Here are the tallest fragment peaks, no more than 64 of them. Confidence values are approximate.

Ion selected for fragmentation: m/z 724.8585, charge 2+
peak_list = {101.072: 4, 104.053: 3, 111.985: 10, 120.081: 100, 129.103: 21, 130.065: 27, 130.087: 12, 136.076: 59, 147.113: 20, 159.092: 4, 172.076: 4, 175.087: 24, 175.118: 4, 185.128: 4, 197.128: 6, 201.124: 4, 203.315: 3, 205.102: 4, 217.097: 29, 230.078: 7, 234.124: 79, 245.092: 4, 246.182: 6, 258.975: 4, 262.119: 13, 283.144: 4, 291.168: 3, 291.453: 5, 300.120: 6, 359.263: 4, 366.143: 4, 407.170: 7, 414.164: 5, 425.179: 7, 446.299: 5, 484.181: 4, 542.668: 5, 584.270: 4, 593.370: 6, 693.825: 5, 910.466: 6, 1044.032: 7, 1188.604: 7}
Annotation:
| m/z | ion |
|---|---|
| 147.113 | y1 +K |
| 246.182 | y2 +V |
| 359.263 | y3 +L |
| 446.299 | y4 +S |
| 593.370 | y5 +F |
| 262.119 | b2 +NF |
| 425.179 | b3 +Y |
| 129.103 | y1-H2O |
| 130.087 | y1-NH3 |
| 245.092 | b2-NH3 |
| 407.170 | b3-H2O |
| 234.124 | a2 |
| 201.124 | SL internal |
| 230.078 | ND internal |
| 120.081 | F immonium |
| 136.076 | Y immonium |
Top hit: NFYNDTTFSLVK
Certainty: 99%
PTMs: none; Calculated monoisotopic mass: 1447.6983 Da; Matched intensity: 64%; Cleavages seen: 7 of 11; Protein: IPT/TIG domain-containing protein (TPE_2593, S5ZX91); Position in protein: 159-170

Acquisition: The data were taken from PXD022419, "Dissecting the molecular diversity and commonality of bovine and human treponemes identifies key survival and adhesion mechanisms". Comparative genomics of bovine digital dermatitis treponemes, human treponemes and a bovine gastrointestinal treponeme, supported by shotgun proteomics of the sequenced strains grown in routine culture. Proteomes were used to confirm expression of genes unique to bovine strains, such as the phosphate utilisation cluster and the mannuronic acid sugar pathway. Conditions of this sample: organism: Treponema pedis; material: cell pellet. The protein sample was treated with trypsin for digestion. Measurements were performed with Q Exactive as the instrument.